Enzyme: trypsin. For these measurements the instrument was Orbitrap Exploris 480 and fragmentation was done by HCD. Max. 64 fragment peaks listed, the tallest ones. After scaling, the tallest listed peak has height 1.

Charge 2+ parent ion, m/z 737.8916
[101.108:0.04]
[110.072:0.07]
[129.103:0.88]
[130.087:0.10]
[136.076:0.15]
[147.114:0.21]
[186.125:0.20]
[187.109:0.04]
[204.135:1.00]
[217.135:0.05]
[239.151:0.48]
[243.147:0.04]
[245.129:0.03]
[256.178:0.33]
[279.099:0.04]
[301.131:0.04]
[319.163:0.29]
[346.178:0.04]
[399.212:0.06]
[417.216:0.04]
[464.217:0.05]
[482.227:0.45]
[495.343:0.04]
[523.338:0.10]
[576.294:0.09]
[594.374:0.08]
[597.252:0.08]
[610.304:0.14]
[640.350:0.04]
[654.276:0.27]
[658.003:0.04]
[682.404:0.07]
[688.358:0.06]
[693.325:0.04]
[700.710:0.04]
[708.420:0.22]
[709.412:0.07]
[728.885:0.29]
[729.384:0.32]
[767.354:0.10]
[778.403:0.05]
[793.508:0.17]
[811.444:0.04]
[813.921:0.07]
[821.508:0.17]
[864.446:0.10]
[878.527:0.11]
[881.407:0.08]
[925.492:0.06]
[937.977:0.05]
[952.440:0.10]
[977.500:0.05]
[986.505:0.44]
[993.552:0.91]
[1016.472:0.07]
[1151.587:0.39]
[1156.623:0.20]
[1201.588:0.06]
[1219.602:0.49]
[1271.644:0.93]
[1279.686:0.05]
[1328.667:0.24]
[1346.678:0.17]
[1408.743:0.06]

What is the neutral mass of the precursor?
The neutral mass is 1473.769 Da, from (m/z − 1.00728) × 2.

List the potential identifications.
VRPGIANIGDYDGK
Certainty: 99%

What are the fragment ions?
y1+ = 147.114, y2+ = 204.135, y3+ = 319.163, y4+ = 482.227, y5+ = 597.252, y6+ = 654.276, y7+ = 767.354, y8+ = 881.407, y9+ = 952.440, y12+ = 1219.602, y12++ = 610.304, y13++ = 688.358, b2+ = 256.178, b5+ = 523.338, b6+ = 594.374, b7+ = 708.420, b8+ = 821.508, b9+ = 878.527, b10+ = 993.552, b11+ = 1156.623, b12+ = 1271.644, b13+ = 1328.667, y1-H2O+ = 129.103, y1-NH3+ = 130.087, y2-H2O+ = 186.125, y2-NH3+ = 187.109, y4-H2O+ = 464.217, y12-H2O+ = 1201.588, b2-NH3+ = 239.151, a5+ = 495.343, a8+ = 793.508, prec-H2O++ = 728.885, int(DY) = 279.099, immonium K = 101.108, immonium Y = 136.076, prec-H2O++ M+1 = 729.384
Likely also present: GGKPFTAFEKPENEGLIHSR, 3+, precursor 738.72. Ions: b3+ = 243.147, y3+ = 399.212, y6+ = 682.404, y7+ = 811.444, y8+ = 925.492, y10+ = 1151.587, y11+ = 1279.686